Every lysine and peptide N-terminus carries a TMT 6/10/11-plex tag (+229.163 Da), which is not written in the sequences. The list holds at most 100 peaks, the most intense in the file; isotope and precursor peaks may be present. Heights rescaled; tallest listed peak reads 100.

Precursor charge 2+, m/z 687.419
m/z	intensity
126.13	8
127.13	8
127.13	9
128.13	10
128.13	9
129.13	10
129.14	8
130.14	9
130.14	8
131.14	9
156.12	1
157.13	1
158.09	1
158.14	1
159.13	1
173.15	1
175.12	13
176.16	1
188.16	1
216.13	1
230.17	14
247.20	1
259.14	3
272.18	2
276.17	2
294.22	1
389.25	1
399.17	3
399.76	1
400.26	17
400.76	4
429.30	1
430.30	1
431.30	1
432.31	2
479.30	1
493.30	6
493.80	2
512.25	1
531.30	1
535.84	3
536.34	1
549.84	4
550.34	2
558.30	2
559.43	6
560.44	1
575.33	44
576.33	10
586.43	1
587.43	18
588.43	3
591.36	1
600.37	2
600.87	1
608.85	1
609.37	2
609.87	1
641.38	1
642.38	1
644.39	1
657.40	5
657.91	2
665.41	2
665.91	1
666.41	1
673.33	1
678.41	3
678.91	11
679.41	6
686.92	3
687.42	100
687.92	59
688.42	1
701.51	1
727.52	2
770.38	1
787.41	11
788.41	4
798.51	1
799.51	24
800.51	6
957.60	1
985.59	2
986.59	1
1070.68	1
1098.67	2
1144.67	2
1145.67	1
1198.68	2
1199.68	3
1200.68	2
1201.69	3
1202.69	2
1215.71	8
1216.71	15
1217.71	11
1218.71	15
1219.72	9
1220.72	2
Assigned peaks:
687.42  p 2+
687.92  p 2+ iso1
575.33  y4
799.51  b3
587.43  b1
230.17  intact tag
175.12  y1
678.91  p-NH3 2+
787.41  y6
129.13  reporter
128.13  reporter
576.33  y4 iso1
128.13  reporter
130.14  reporter
131.14  reporter
127.13  reporter
127.13  reporter
130.14  reporter
126.13  reporter
129.14  reporter
679.41  p-NH3 2+ iso1
559.43  a1
800.51  b3 iso1
493.30  b4 2+
549.84  b5 2+
788.41  y6 iso1
678.41  p-H2O 2+
259.14  y2-NH3
399.17  internal-PDW
588.43  b1 iso1
276.17  y2
985.59  b4
600.37  b6 2+
493.80  b4 2+ iso1
550.34  b5 2+ iso1
1098.67  b5
558.30  y4-NH3
688.42  p 2+ iso2
770.38  y6-NH3
158.09  y1-NH3
389.25  y3
673.33  y5-NH3
986.59  b4 iso1
512.25  internal-PDWI
591.36  b6-H2O 2+
957.60  a4
600.87  b6 2+ iso1
560.44  a1 iso1
1070.68  a5
Matches:
- KPDWITR (confidence 0.99)
Mods: only the fixed ones | Calculated mass: 1372.8233 Da | Explained intensity: 76% | From protein: Bent, isoform F (bt, D1YSG0) | Location: 7253-7259 | Organism: Drosophila melanogaster | Measured neutral mass: 1372.823 Da | Order taken from the database: P2-D3

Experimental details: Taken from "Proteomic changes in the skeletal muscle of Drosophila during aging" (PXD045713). organism=Drosophila melanogaster. Sample conditions: run type: fraction series; strain: w1118; material: thorax (skeletal muscle), male; mixed conditions: age 1 week and 8 weeks; fraction: 7. Cleavage enzyme: trypsin. These are HCD spectra acquired on Orbitrap Fusion.